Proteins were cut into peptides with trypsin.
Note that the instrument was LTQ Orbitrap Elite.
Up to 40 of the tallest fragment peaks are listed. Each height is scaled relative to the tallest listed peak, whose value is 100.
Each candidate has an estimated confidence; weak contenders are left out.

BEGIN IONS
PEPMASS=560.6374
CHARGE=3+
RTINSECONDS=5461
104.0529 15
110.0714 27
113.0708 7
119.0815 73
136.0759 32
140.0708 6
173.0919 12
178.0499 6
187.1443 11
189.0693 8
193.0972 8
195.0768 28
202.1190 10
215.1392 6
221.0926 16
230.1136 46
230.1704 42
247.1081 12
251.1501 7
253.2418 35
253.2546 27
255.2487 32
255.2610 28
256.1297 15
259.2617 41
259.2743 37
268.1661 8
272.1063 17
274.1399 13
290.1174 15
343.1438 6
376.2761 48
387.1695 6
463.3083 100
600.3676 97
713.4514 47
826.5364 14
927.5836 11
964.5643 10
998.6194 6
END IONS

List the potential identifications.
TQYGMTATILHSK(+229.16) [confident, 99%]

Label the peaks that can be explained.
y2 at 463.3083, y3 at 600.3676, y1 at 376.2761, y4 at 713.4514, b2 at 230.1136, tag ion at 230.1704, imm(Y) at 136.0759, imm(H) at 110.0714, internal-GMT-H2O at 272.1063, internal-YG at 221.0926, imm(M) at 104.0529, internal-GMT at 290.1174, internal-TAT-H2O at 256.1297, y5 at 826.5364, internal-TAT at 274.1399, internal-TA at 173.0919, internal-TI-CO at 187.1443, y6 at 927.5836, a2 at 202.1190, internal-YG-CO at 193.0972, internal-GM at 189.0693, internal-LH at 251.1501, internal-TI at 215.1392, y7 at 998.6194